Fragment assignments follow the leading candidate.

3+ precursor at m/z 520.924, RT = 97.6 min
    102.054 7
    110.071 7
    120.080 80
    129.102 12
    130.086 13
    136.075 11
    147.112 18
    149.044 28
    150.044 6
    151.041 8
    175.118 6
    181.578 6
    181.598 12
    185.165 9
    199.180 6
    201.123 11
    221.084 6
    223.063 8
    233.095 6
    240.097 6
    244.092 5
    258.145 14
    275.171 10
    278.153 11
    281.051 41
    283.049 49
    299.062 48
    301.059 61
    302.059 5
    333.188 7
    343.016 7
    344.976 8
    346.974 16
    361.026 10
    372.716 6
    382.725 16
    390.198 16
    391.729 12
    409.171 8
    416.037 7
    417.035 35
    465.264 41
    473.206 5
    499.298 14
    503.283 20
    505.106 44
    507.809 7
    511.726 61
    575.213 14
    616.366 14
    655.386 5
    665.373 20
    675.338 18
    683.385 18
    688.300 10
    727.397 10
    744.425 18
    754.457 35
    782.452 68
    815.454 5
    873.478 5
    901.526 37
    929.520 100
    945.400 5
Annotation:
ion	m/z
y4	503.283
y1	147.112
y6	744.425
y3	390.198
y5	616.366
b5	575.213
y2-NH3	258.145
y1-NH3	130.086
y1-H2O	129.102
y6-NH3	727.397
b6	688.300
y2	275.171
imm. E	102.054
y6++	372.716
a2	233.095
b8	945.400
Peptide matches: {"MEAENLEQLIDQK": "90%"}
Modified residues: none
Calculated mass: 1559.7501 Da
Intensity explained: 16%
Backbone bonds with an ion: 8 of 12
Protein: Laminin subunit gamma-1 (LAMC1, P11047)
Location: 1291-1303
Measured neutral mass: 1559.750 Da
Order not shown by the fragments: M1-N5

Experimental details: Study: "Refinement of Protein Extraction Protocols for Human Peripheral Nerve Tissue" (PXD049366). Taxon: Homo sapiens. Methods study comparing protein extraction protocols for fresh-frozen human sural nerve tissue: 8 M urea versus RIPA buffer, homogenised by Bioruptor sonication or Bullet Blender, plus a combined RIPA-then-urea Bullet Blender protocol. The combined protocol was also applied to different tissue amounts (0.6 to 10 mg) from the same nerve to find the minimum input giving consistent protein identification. Sample details: material: sural nerve tissue, fresh frozen; extract: RIPA buffer then 8 M urea, Bullet Blender; dose: 10000 µg tissue. Cleaved with trypsin. The measurements used Orbitrap Eclipse as the mass spectrometer and HCD for fragmentation.